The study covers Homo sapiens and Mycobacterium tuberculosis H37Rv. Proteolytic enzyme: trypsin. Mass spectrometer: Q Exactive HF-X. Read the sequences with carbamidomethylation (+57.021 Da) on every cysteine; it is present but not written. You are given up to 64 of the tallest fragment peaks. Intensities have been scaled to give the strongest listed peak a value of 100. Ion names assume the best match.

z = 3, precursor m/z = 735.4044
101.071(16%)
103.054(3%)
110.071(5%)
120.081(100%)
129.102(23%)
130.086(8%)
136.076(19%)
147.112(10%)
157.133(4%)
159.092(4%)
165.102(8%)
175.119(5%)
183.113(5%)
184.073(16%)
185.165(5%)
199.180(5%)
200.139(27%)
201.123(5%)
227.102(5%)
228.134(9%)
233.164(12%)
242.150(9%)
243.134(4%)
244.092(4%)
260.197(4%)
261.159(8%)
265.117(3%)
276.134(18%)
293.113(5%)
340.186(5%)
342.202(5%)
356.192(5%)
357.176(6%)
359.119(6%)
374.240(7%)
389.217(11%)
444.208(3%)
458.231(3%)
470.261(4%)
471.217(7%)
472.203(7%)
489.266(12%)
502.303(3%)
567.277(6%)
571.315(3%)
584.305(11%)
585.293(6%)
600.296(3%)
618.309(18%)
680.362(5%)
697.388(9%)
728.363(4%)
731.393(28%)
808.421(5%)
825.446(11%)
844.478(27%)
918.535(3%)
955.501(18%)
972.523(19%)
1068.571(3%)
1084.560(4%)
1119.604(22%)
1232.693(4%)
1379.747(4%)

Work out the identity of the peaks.
| m/z | ion |
|---|---|
| 101.071 | imm. Q |
| 120.081 | imm. F |
| 129.102 | y1-H2O |
| 130.086 | y1-NH3 |
| 147.112 | y1 |
| 200.139 | a2 |
| 228.134 | b2 |
| 233.164 | int FI-CO |
| 242.150 | int LQ |
| 243.134 | int IE |
| 244.092 | int QD |
| 260.197 | y2 |
| 261.159 | int FI |
| 276.134 | int QF |
| 342.202 | int DLL |
| 356.192 | b3 |
| 357.176 | int LQD |
| 359.119 | int EDN |
| 374.240 | y3 |
| 389.217 | int LQF |
| 470.261 | int LQDL |
| 471.217 | b4 |
| 472.203 | int IEDN |
| 489.266 | y4 |
| 502.303 | int LLQF |
| 567.277 | b5-NH3 |
| 584.305 | b5 |
| 600.296 | y5-H2O |
| 618.309 | y5 |
| 680.362 | b6-NH3 |
| 697.388 | b6 |
| 731.393 | y6 |
| 808.421 | b7-NH3 |
| 825.446 | b7 |
| 844.478 | y7 |
| 972.523 | b8 |
| 1068.571 | b9-NH3 |
| 1119.604 | y9 |
| 1232.693 | y10 |
| 1379.747 | y11 |

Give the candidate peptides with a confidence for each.
NLQDLLQFIFQLIEDNIK (confidence 0.99)

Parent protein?
Apolipoprotein B-100 (APOB, P04114, Homo sapiens), residues 4298 to 4315.

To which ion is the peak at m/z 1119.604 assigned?
The peak at m/z 1119.604 is assigned to y9, which represents the last 9 residues (FQLIEDNIK), charge 1+.

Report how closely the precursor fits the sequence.
Error in ppm: +1.1 (calculated m/z 735.4036).